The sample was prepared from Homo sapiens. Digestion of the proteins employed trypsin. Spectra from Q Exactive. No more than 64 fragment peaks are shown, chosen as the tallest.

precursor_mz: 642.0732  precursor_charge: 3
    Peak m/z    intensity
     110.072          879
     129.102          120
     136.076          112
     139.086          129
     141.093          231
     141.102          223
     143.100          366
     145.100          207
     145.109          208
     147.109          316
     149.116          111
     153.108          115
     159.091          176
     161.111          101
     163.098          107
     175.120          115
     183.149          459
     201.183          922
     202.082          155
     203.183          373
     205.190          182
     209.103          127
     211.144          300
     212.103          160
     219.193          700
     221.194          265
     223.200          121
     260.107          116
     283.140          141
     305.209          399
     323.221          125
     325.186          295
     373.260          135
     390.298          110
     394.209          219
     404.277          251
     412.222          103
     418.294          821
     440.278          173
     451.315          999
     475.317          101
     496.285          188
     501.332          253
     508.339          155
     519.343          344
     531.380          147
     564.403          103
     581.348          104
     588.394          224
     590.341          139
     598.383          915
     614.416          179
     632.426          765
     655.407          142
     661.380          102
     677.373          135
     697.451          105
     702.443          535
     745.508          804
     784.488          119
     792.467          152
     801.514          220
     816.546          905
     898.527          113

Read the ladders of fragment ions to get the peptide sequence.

The precursor at m/z 642.0732 with charge 3+ has a neutral mass of 1923.198 Da.

y series, C-terminal end first, starting from the mass of water plus a proton (19.018):
y1 451.315: +432.297 = K(+304.21)
y2 598.383: +147.068 = F
y3 697.451: +99.068 = V
y4 784.488: +87.037 = S
y5 898.527: +114.039 = N
Subtracting the last y ion from MH+: 1025.68 = unidentified residues

Take a proton (1.007) as the start and read the b series from the N-terminus:
b1 418.294: +417.287 = L/I with the terminal +304.21
b2 519.343: +101.049 = T
b3 632.426: +113.083 = L/I
b4 745.508: +113.082 = L/I
b5 816.546: +71.038 = A

Between the cleavages of b 816.546 and y 898.527, by the precursor mass: 210.14 = tentatively L/I + P, order unknown

Result: (+304.21)-LTLLA<gap 210.14>NSVFK(+304.21), incomplete where a mass is shown. Each L may be isoleucine.

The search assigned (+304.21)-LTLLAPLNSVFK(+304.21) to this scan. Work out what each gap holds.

210.14 Da is PL, whose residues add up to 210.137.
Its calculated mass is 1923.202 Da, and the precursor gives 1923.198.

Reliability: confident
Annotated peaks: 305.209 (cleaved tag); 325.186 (internal-PLN); 390.298 (a1); 418.294 (b1); 451.315 (y1); 501.332 (b2-H2O); 519.343 (b2); 581.348 (y8-H2O 2+); 598.383 (y2); 614.416 (b3-H2O); 632.426 (b3); 697.451 (y3); 745.508 (b4); 784.488 (y4); 816.546 (b5); 898.527 (y5)